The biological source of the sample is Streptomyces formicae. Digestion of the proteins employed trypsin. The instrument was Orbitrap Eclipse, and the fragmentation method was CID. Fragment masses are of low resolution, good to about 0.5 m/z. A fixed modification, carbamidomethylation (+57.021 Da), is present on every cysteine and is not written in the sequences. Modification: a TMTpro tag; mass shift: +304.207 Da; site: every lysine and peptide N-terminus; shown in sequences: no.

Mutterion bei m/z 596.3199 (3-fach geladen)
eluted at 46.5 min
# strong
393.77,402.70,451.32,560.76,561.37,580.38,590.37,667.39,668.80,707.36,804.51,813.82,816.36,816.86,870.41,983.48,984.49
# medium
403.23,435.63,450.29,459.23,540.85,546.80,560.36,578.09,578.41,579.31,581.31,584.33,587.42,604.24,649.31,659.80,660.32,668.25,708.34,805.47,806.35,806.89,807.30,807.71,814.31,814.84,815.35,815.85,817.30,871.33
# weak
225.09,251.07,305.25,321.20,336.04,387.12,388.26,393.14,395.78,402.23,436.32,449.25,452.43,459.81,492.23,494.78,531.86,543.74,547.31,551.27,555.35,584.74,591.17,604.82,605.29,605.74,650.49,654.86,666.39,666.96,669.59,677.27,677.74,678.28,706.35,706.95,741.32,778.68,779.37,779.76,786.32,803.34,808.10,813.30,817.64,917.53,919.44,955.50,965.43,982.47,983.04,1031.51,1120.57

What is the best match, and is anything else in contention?
GSEEYLHSEK - secure

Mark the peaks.
- 402.70: y4(2+)
- 451.32: y1
- 452.43: y1 isotope
- 459.23: y5(2+)
- 492.23: b6(2+)
- 540.85: y6(2+)
- 560.76: b7(2+)
- 578.41: b3
- 580.38: y2
- 581.31: y2 isotope
- 590.37: precursor-H2O(3+)
- 604.24: b8(2+)
- 659.80: b9-H2O(2+)
- 667.39: y3
- 668.25: y3 isotope
- 668.80: b9(2+)
- 707.36: b4
- 708.34: b4 isotope
- 804.51: y4
- 805.47: y4 isotope
- 870.41: b5
- 871.33: b5 isotope
- 917.53: y5
- 983.48: b6
- 984.49: b6 isotope
- 1120.57: b7